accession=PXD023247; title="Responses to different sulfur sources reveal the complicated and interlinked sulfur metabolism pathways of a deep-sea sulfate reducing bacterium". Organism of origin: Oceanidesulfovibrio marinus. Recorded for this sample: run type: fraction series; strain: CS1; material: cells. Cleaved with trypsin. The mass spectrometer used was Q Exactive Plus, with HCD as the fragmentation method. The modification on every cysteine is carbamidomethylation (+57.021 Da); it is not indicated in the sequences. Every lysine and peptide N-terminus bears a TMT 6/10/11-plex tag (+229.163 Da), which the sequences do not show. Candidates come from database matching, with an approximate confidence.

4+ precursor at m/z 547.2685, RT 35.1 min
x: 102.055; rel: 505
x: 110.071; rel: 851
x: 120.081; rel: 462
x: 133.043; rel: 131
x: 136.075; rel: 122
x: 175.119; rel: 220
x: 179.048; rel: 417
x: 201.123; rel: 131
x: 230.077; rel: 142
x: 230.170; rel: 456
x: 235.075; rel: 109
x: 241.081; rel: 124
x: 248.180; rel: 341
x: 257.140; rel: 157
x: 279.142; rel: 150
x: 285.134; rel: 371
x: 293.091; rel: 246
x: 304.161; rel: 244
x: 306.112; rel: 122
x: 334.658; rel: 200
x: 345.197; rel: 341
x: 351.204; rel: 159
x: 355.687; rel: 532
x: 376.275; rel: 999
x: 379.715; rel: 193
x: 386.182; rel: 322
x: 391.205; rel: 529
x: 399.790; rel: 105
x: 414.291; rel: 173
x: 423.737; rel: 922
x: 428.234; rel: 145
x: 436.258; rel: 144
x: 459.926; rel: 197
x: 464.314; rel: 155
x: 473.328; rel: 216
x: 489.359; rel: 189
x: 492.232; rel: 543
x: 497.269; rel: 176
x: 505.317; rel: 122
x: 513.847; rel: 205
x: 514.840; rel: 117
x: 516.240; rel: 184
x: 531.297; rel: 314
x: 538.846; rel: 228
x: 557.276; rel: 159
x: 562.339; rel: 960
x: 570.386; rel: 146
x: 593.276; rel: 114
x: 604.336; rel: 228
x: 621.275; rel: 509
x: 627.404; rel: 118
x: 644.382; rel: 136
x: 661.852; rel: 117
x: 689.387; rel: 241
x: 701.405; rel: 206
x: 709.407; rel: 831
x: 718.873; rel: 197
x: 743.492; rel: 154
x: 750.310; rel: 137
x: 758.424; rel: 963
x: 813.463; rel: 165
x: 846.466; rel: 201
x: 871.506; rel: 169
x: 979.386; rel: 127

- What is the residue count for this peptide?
  Length: 14 residues.

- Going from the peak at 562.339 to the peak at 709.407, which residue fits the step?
  Gap of 147.068 observed, consistent with residue mass 147.068 for phenylalanine (F).

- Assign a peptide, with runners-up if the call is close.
  DM(+15.99)EENDITFHFGEK (high)

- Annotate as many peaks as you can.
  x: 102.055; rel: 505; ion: E immonium
x: 110.071; rel: 851; ion: H immonium
x: 120.081; rel: 462; ion: F immonium
x: 133.043; rel: 131; ion: unassigned
x: 136.075; rel: 122; ion: unassigned
x: 175.119; rel: 220; ion: unassigned
x: 179.048; rel: 417; ion: unassigned
x: 201.123; rel: 131; ion: unassigned
x: 230.077; rel: 142; ion: int(ND)
x: 230.170; rel: 456; ion: cleaved tag
x: 235.075; rel: 109; ion: unassigned
x: 241.081; rel: 124; ion: unassigned
x: 248.180; rel: 341; ion: unassigned
x: 257.140; rel: 157; ion: int(FH-CO)
x: 279.142; rel: 150; ion: unassigned
x: 285.134; rel: 371; ion: int(FH)
x: 293.091; rel: 246; ion: unassigned
x: 304.161; rel: 244; ion: unassigned
x: 306.112; rel: 122; ion: unassigned
x: 334.658; rel: 200; ion: unassigned
x: 345.197; rel: 341; ion: b1
x: 351.204; rel: 159; ion: unassigned
x: 355.687; rel: 532; ion: unassigned
x: 376.275; rel: 999; ion: y1
x: 379.715; rel: 193; ion: unassigned
x: 386.182; rel: 322; ion: int(TFH)
x: 391.205; rel: 529; ion: unassigned
x: 399.790; rel: 105; ion: unassigned
x: 414.291; rel: 173; ion: unassigned
x: 423.737; rel: 922; ion: y5++
x: 428.234; rel: 145; ion: b2-CH4SO
x: 436.258; rel: 144; ion: unassigned
x: 459.926; rel: 197; ion: unassigned
x: 464.314; rel: 155; ion: unassigned
x: 473.328; rel: 216; ion: unassigned
x: 489.359; rel: 189; ion: unassigned
x: 492.232; rel: 543; ion: b2
x: 497.269; rel: 176; ion: y6++
x: 505.317; rel: 122; ion: y2
x: 513.847; rel: 205; ion: unassigned
x: 514.840; rel: 117; ion: unassigned
x: 516.240; rel: 184; ion: unassigned
x: 531.297; rel: 314; ion: unassigned
x: 538.846; rel: 228; ion: unassigned
x: 557.276; rel: 159; ion: b3-CH4SO
x: 562.339; rel: 960; ion: y3
x: 570.386; rel: 146; ion: unassigned
x: 593.276; rel: 114; ion: a3
x: 604.336; rel: 228; ion: y8++
x: 621.275; rel: 509; ion: b3
x: 627.404; rel: 118; ion: unassigned
x: 644.382; rel: 136; ion: unassigned
x: 661.852; rel: 117; ion: y9++
x: 689.387; rel: 241; ion: unassigned
x: 701.405; rel: 206; ion: unassigned
x: 709.407; rel: 831; ion: y4
x: 718.873; rel: 197; ion: y10++
x: 743.492; rel: 154; ion: unassigned
x: 750.310; rel: 137; ion: b4
x: 758.424; rel: 963; ion: unassigned
x: 813.463; rel: 165; ion: unassigned
x: 846.466; rel: 201; ion: y5
x: 871.506; rel: 169; ion: unassigned
x: 979.386; rel: 127; ion: b6

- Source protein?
  Pyridine nucleotide-disulfide oxidoreductase (E8L03_12370, A0ABX6NGD9), residues 210 to 223 (not unique: other genes encoding it, 1).

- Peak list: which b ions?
  b1, b2, b3, b4 and b6.

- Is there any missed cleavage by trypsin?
  No missed sites.

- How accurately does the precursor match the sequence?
  Taking 547.2674 as the calculated m/z, the error equals +2.1 ppm.